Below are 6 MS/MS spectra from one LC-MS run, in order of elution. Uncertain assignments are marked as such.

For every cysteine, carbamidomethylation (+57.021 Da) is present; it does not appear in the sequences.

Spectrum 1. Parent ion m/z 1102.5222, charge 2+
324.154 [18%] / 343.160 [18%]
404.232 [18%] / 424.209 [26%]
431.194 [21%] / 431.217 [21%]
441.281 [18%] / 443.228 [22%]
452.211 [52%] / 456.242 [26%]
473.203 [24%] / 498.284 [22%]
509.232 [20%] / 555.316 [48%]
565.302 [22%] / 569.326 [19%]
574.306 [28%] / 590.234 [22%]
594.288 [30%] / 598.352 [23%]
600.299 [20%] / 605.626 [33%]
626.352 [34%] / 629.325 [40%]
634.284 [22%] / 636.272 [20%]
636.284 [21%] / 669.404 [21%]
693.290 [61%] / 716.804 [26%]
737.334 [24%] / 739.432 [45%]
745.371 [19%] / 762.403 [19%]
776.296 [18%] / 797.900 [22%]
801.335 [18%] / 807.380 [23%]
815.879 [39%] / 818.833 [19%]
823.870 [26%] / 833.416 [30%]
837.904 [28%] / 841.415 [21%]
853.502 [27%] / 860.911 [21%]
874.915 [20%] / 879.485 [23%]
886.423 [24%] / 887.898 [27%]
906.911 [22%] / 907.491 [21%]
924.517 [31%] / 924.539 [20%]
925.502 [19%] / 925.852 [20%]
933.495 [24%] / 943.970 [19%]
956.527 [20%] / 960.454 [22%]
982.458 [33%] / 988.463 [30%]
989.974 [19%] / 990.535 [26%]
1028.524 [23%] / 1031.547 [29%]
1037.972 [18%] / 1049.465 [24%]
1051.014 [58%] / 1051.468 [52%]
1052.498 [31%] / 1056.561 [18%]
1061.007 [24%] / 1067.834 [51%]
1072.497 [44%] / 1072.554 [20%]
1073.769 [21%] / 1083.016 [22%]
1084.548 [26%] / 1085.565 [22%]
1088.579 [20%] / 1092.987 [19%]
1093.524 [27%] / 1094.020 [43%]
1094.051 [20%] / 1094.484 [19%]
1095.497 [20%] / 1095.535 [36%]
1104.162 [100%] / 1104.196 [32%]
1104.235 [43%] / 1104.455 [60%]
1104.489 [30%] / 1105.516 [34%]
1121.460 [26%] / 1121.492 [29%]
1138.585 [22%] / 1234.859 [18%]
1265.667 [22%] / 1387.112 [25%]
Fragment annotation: 343.160 = b4+ | 456.242 = b5+ | 555.316 = b6+ | 636.272 = y4+ | 693.290 = y5+ | 739.432 = b8+ | 907.491 = b10-NH3+ | 924.517 = b10+ | 988.463 = y18++ | 1084.548 = b11+ | 1093.524 = precursor-H2O++ | 1094.020 = precursor-NH3++
Candidate peptides:
1) DLGGIVLANACGPCIGQW[Dioxidation]DR [speculative, 35%]

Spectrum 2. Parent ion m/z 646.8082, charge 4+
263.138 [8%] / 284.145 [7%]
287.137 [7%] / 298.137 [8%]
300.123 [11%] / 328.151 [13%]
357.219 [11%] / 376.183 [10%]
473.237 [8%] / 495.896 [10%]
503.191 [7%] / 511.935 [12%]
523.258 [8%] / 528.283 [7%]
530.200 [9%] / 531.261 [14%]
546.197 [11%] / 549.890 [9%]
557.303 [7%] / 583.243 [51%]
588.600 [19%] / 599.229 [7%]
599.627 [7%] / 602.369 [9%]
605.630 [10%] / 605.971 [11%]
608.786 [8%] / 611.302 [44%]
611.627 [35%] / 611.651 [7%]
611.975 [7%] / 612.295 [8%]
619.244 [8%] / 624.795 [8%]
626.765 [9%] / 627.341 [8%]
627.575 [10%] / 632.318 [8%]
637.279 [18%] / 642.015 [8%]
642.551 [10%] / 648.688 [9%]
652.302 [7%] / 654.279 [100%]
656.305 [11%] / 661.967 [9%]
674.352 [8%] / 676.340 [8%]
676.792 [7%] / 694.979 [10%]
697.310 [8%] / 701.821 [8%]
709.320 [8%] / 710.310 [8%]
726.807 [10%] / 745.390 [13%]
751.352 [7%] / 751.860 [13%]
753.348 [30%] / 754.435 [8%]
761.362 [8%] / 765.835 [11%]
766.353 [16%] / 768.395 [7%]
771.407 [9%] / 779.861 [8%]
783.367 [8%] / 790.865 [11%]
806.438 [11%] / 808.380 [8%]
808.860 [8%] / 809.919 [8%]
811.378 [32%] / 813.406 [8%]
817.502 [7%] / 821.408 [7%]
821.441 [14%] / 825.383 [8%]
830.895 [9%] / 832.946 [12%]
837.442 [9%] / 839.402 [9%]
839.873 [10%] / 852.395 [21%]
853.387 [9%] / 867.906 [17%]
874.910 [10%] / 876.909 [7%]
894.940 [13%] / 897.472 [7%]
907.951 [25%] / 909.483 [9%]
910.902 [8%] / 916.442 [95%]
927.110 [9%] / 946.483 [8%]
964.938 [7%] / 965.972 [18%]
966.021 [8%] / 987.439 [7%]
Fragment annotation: 473.237 = b9-H2O++ | 528.283 = y9++ | 583.243 = b5+ | 642.551 = precursor-NH3++++ | 654.279 = b6+ | 753.348 = b7+ | 811.378 = y14++ | 821.441 = y7+ | 867.906 = y15++ | 910.902 = b17++ | 916.442 = y16++ | 965.972 = y17++
Candidate peptides:
1) THTQDAVPLTLGQEFSGYVQQVK with a calcium ion in place of two protons (+37.947 Da); the site is not settled [tentative, 40%]

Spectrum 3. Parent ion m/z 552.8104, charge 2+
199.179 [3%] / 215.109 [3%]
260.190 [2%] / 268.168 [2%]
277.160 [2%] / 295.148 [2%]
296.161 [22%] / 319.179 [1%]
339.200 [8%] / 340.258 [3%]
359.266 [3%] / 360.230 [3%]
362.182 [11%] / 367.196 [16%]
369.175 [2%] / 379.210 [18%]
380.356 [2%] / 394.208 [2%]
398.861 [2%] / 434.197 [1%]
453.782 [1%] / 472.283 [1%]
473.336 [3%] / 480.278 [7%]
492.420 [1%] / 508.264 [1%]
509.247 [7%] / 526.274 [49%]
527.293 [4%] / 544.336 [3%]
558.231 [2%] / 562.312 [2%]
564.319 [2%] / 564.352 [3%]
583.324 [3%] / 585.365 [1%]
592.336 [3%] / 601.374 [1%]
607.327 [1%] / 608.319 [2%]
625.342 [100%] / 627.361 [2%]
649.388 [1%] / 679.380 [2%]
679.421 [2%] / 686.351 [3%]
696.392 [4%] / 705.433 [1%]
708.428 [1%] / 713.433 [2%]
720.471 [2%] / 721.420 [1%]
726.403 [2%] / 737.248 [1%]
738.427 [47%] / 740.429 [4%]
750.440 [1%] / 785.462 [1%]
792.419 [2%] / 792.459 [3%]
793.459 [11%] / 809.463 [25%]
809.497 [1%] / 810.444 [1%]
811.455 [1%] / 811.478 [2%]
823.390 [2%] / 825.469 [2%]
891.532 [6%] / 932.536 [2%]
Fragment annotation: 268.168 = a3+ | 296.161 = b3+ | 339.200 = a4+ | 362.182 = y3-NH3+ | 367.196 = b4+ | 379.210 = y3+ | 394.208 = VFF internal | 480.278 = b5+ | 508.264 = y4-H2O+ | 509.247 = y4-NH3+ | 526.274 = y4+ | 608.319 = y5-NH3+ | 625.342 = y5+ | 738.427 = y6+ | 809.463 = y7+
Candidate peptides:
1) [Glu->pyro-Glu]-EALAIVFFGR [fair, 75%]

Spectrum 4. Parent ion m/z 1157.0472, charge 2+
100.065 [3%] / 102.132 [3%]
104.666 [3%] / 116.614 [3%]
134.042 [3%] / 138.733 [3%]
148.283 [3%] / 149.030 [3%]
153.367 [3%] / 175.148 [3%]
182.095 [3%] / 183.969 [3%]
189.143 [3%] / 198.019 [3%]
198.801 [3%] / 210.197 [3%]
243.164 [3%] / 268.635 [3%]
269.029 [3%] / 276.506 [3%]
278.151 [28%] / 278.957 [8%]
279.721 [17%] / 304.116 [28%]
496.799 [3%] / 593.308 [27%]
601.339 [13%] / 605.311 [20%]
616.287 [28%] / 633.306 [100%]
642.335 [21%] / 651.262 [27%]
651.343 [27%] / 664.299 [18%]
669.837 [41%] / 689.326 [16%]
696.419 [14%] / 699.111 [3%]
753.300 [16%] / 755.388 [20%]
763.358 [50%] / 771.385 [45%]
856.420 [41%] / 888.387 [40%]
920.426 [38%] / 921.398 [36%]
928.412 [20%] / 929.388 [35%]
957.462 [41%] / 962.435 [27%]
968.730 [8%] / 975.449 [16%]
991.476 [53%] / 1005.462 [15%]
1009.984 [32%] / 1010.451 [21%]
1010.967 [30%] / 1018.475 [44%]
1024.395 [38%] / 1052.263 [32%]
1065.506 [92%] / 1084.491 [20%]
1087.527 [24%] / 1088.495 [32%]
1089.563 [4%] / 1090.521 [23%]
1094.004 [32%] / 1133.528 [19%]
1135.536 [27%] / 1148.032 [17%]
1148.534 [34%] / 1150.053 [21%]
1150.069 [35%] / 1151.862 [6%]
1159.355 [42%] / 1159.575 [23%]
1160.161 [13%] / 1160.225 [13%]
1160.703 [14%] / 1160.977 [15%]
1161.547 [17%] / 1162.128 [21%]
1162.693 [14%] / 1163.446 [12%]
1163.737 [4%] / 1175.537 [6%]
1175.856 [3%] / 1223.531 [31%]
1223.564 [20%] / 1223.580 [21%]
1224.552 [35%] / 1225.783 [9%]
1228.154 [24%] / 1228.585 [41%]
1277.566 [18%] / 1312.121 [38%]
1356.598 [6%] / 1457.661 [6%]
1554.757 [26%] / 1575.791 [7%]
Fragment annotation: nothing assigned
Candidate peptides: no peptide assigned

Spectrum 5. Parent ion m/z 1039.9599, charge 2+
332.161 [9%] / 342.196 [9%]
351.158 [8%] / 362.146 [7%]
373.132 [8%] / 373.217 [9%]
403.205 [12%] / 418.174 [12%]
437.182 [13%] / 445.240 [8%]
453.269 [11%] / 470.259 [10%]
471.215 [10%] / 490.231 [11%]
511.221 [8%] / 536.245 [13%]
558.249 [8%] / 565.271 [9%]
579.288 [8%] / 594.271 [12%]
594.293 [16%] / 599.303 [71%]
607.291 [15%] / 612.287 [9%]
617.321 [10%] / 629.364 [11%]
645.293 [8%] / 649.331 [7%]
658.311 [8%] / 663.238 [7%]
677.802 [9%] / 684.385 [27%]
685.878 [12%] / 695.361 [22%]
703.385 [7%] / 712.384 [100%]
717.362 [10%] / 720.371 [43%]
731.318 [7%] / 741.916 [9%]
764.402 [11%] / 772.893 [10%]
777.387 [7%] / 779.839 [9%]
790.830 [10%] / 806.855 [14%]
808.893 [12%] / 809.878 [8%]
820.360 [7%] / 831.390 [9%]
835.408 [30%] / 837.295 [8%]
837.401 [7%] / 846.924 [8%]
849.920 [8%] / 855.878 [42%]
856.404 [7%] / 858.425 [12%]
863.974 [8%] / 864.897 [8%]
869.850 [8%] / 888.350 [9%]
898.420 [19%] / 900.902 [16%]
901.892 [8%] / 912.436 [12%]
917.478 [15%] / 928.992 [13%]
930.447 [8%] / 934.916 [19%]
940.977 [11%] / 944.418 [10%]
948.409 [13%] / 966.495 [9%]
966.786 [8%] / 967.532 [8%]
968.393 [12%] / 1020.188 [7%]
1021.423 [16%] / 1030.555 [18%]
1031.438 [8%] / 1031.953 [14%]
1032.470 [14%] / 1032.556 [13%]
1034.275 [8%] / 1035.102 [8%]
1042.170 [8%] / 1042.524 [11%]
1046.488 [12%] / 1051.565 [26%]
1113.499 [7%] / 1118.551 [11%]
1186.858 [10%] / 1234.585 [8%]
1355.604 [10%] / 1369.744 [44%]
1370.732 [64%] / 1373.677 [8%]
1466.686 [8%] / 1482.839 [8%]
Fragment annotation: 351.158 = y4+ | 437.182 = b3+ | 536.245 = b4+ | 594.271 = y7+ | 607.291 = b5+ | 720.371 = b6+ | 835.408 = b7+ | 968.393 = y10+ | 1031.438 = precursor-NH3++
Candidate peptides:
1) LCYVALDFENEMATAASSS [good, 85%]
Formula: C88H135N21O33S2 | Calculated mass: 2077.8973 Da | Share of listed intensity explained: 11% | Bonds covered: 8 of 18 | Residues the ladder does not order: L1-Y3, F8-E9, N10-M12, A13-A15, A16-S19

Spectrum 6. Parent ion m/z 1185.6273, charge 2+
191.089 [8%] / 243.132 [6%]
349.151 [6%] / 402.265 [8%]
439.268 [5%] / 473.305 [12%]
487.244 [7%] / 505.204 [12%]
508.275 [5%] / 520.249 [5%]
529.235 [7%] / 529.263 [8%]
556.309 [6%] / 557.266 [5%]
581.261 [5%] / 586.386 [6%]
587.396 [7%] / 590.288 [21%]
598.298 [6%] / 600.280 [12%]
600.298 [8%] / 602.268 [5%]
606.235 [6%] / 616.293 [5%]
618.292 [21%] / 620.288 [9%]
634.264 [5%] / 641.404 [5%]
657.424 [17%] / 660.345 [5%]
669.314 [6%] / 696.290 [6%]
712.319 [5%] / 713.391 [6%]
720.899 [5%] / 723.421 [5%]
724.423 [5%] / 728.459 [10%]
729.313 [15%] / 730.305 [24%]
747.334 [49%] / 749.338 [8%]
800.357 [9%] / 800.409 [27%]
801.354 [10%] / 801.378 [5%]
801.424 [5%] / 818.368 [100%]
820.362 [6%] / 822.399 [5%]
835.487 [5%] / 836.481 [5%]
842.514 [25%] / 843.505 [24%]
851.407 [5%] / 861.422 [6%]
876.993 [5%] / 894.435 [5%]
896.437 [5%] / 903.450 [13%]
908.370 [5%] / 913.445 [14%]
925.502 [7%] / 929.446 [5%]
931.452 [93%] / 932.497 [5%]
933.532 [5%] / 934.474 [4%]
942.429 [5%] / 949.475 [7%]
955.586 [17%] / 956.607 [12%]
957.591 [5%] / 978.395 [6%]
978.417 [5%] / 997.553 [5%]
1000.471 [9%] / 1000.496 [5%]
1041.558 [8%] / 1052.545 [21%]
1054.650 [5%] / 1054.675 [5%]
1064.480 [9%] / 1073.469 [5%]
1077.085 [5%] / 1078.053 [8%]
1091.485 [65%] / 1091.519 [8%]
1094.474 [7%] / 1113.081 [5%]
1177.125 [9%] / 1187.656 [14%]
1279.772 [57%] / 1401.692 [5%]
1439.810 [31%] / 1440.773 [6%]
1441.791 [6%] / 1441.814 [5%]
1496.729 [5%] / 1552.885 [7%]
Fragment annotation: 243.132 = LE internal | 402.265 = y4+ | 473.305 = y5+ | 505.204 = b5+ | 586.386 = y6+ | 600.280 = b6-H2O+ | 618.292 = b6+ | 657.424 = y7+ | 728.459 = y8+ | 729.313 = b7-H2O+ | 730.305 = b7-NH3+ | 747.334 = b7+ | 800.357 = b8-H2O+ | 801.354 = b8-NH3+ | 818.368 = b8+ | 842.514 = y9+ | 876.993 = y17++ | 903.450 = a9+ | 913.445 = b9-H2O+ | 931.452 = b9+ | 933.532 = y18++ | 955.586 = y10+ | 997.553 = y19++ | 1054.650 = y11+ | 1073.469 = b10-H2O+ | 1091.485 = b10+ | 1177.125 = precursor-NH3++ | 1279.772 = y13+ | 1439.810 = y14+ | 1552.885 = y15+
Candidate peptides:
1) MSASQLEALCPQVINAALALAAK [firm, 99%]
Formula: C102H176N28O32S2 | Calculated mass: 2369.2447 Da | Share of listed intensity explained: 58% | Bonds covered: 15 of 22 | From protein: Catenin alpha-1 (CTNNA1, P35221) | Residues the ladder does not order: M1-S4, P11-Q12, L20-K23

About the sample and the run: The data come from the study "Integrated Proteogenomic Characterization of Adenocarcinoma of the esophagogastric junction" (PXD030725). organism=Homo sapiens. Sample conditions: material: esophagogastric junction tissue. The digestion used trypsin. The instrument used was autoflex.